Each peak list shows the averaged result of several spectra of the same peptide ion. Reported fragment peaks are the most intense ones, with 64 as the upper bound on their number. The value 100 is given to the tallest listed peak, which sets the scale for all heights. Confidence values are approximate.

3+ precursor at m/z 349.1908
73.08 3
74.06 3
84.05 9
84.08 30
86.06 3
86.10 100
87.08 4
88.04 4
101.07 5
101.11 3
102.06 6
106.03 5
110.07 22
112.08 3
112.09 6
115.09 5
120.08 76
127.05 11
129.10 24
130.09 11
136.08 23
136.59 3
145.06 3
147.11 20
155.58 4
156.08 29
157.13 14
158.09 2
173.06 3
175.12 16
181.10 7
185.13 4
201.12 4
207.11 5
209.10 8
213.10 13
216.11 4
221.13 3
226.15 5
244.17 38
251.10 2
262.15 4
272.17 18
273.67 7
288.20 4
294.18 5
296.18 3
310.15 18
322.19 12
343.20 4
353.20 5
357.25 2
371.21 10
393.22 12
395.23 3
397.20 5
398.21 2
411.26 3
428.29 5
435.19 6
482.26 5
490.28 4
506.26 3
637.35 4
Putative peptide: AHLAPFVPGH
Estimated confidence: confident, 99%
Residues the ladder does not order: A1-H2
Marked peaks: 86.10: immonium L/I, 110.07: immonium H, 120.08: immonium F, 155.58: y3^2+, 156.08: y1, 157.13: LA-CO internal, 185.13: LA internal, 209.10: b2, 213.10: y2, 310.15: y3, 322.19: b3, 393.22: b4, 490.28: b5, 637.35: b6

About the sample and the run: The specimen is from Escherichia coli. Ion dissociation was performed by HCD.